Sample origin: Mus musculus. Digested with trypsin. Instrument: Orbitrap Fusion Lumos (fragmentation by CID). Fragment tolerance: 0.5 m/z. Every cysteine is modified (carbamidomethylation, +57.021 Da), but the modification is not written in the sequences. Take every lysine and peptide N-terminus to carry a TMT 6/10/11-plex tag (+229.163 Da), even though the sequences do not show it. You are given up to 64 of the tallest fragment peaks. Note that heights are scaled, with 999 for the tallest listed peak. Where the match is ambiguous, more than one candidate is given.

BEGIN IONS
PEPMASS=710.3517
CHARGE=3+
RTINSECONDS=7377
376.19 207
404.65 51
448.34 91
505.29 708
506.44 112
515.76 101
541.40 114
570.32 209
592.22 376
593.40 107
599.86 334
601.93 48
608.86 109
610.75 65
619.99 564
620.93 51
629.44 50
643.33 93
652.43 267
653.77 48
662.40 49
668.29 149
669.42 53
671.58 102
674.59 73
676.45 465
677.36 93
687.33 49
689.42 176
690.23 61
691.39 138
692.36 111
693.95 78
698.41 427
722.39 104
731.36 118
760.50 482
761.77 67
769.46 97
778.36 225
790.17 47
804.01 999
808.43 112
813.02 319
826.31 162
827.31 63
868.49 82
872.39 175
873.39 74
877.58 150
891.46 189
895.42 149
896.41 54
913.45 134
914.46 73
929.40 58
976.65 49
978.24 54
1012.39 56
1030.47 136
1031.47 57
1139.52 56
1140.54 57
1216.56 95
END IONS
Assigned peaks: y1 +K (376.19), y2 +E (505.29), y3 +Y (668.29), y4 +T (769.46), y5 +G (826.31), y6 +S (913.45), y9 2+ +GTW (629.44), b4 (676.45), b6 +PV (872.39), b7 +G (929.40), b8 +T (1030.47), b8 2+ (515.76), b9 +W (1216.56), b9 2+ (608.86), b10 2+ +S (652.43), b12 2+ +GT (731.36), b13 2+ +Y (813.02), y5-H2O (808.43), y6-H2O (895.42), y7-H2O 2+ (541.40), b8-H2O (1012.39), b9-H2O 2+ (599.86), b10-H2O 2+ (643.33), b12-H2O 2+ (722.39), b13-H2O 2+ (804.01), b14-H2O 2+ (868.49), b14 2+ or y14-NH3 2+ (877.58), y2 M+1 (506.44), y3 M+1 (669.42), b4 M+1 (677.36), y5 M+1 (827.31), b6 M+1 (873.39), y6 M+1 (914.46), b8 M+1 (1031.47)
Sequence: EDDSPVGTWSGTYEK
Match confidence: 99%
Competing matches: n/a
Molecular formula: C88[13C]8H143N19[15N]2O33; Error: -1.6 ppm; Bonds covered: 10 of 14; Species: Mus musculus; Neutral mass: 2128.033 Da; Order not shown by the fragments: E1-S4, P5-V6